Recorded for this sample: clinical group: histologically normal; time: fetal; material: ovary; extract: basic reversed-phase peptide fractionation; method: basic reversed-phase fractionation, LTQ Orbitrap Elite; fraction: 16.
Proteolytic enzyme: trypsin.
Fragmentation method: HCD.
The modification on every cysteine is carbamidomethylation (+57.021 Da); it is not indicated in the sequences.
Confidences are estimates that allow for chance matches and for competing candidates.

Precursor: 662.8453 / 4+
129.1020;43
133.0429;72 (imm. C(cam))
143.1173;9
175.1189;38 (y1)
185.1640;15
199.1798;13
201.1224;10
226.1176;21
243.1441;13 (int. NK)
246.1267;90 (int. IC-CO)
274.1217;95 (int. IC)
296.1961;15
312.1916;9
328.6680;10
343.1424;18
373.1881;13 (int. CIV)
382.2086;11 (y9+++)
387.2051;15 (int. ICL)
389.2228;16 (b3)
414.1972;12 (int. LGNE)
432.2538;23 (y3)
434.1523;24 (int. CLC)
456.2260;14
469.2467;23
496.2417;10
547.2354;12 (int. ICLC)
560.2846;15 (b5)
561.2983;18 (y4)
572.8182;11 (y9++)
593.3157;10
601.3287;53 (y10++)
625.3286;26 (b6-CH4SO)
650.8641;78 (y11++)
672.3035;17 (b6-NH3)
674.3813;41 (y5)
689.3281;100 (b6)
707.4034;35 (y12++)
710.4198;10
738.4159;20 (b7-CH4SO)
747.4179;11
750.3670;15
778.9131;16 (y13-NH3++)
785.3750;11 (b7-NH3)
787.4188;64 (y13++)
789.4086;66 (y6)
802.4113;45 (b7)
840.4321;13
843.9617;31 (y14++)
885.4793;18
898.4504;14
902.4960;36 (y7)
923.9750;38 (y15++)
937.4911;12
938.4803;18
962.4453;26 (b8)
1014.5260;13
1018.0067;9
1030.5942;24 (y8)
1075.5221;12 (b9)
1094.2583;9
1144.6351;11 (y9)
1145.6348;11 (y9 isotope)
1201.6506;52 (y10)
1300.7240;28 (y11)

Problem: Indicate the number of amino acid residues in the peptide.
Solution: Residue count: 22.

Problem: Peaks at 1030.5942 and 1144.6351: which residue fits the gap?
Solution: Observed difference: 114.0409. Matching residue: asparagine (N). Residue mass: 114.0429.

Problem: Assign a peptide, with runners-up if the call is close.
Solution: KM(ox)LGNEICLCIVGNKIDLEKER
How sure: 0.99

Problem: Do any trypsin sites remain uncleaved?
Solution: Missed cleavage count: 3; located after K1, K15 and K20.